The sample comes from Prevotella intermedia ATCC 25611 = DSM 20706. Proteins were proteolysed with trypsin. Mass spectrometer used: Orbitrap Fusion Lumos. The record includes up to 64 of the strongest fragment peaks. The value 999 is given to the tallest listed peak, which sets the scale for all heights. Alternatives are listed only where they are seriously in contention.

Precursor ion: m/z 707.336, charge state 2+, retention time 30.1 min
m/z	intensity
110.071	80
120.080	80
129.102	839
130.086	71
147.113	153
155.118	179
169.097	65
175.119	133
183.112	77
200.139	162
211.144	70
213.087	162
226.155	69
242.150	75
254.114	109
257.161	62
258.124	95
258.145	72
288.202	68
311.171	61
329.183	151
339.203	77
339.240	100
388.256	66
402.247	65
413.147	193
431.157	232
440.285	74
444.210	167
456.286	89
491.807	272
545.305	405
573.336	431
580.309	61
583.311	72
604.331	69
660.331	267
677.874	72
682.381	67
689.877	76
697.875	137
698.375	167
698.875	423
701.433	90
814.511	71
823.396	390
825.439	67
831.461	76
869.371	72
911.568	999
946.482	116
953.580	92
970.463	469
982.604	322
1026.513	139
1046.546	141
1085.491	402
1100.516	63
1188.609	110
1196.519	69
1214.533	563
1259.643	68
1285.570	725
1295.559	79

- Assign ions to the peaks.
  1285.570 y10+; 1214.533 y9+; 970.463 y7+; 545.305 y4+; 1085.491 y8+; 823.396 y6+; 660.331 y5+; 444.210 b4+; 200.139 b2+; 329.183 b3+; 175.119 y1+; 120.080 imm. F; 183.112 b2-NH3+; 869.371 b7+; 1196.519 y9-H2O+; 288.202 y2+; 402.247 y3+; 311.171 b3-H2O+

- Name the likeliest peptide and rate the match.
  1) KAEDFYDE[Methyl]NLR (confidence 90%)